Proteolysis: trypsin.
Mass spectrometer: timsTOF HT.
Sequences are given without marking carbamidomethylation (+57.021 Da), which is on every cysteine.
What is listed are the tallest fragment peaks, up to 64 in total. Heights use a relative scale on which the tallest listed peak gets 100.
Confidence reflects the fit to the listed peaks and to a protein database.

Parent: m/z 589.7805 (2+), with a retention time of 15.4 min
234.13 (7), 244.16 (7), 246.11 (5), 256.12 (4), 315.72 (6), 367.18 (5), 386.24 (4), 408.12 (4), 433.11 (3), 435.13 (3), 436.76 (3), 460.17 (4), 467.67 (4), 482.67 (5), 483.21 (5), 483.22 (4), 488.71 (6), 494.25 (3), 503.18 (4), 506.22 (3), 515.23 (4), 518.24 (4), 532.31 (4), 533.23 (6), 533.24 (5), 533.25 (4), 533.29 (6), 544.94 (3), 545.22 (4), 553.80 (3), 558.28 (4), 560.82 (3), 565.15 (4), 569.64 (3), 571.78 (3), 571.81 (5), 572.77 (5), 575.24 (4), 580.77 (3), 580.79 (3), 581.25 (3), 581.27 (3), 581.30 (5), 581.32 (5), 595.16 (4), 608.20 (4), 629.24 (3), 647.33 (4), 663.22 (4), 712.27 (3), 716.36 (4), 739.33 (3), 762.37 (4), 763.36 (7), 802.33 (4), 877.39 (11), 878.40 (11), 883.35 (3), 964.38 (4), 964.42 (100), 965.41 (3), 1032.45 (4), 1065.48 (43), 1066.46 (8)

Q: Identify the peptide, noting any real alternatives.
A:
* ITSDDDQSVAK (0.99)

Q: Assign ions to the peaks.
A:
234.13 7 none
244.16 7 none
246.11 5 none
256.12 4 none
315.72 6 none
367.18 5 none
386.24 4 y4-18
408.12 4 none
433.11 3 none
435.13 3 none
436.76 3 none
460.17 4 none
467.67 4 none
482.67 5 none
483.21 5 none
483.22 4 none
488.71 6 none
494.25 3 none
503.18 4 none
506.22 3 none
515.23 4 none
518.24 4 none
532.31 4 y5
533.23 6 none
533.24 5 y10(2+)
533.25 4 none
533.29 6 none
544.94 3 none
545.22 4 none
553.80 3 none
558.28 4 none
560.82 3 none
565.15 4 none
569.64 3 none
571.78 3 none
571.81 5 none
572.77 5 none
575.24 4 none
580.77 3 parent-18(2+)
580.79 3 none
581.25 3 none
581.27 3 parent-17(2+)
581.30 5 none
581.32 5 none
595.16 4 none
608.20 4 none
629.24 3 b6-18
647.33 4 y6
663.22 4 none
712.27 3 none
716.36 4 none
739.33 3 none
762.37 4 y7
763.36 7 none
802.33 4 none
877.39 11 y8
878.40 11 y8+i
883.35 3 none
964.38 4 none
964.42 100 y9
965.41 3 none
1032.45 4 b10
1065.48 43 y10
1066.46 8 none